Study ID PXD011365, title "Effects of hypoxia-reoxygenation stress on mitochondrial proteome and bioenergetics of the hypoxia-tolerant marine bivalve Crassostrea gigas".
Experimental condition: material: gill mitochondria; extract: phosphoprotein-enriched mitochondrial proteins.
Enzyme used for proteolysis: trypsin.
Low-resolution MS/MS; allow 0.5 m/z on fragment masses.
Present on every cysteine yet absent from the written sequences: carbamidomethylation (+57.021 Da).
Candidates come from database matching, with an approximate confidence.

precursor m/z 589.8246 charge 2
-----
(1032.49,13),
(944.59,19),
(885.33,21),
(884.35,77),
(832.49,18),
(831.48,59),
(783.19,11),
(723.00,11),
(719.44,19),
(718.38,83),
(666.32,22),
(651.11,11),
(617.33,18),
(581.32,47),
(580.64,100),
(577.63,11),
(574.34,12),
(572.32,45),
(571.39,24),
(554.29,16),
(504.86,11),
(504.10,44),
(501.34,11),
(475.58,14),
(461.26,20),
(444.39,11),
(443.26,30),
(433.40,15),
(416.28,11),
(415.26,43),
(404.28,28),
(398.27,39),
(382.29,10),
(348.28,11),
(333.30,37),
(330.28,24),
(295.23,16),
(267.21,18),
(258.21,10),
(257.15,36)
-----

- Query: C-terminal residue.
  K = lysine.

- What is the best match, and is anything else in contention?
  1. FSIITDNLQK (secure, 99%)

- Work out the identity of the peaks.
  precursor-H2O++ 580.64
y6+ 718.38
y7+ 831.48
y2-H2O+ 257.15
b4-H2O+ 443.26
b3-H2O+ 330.28
b4+ 461.26
y8+ 944.59
y6+ M+1 719.44
y5+ 617.33
y7+ M+1 832.49
b9+ 1032.49
b3+ 348.28
b4-H2O+ M+1 444.39

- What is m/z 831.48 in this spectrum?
  m/z 831.48 represents y7+, namely the last 7 residues (ITDNLQK), charge 1+.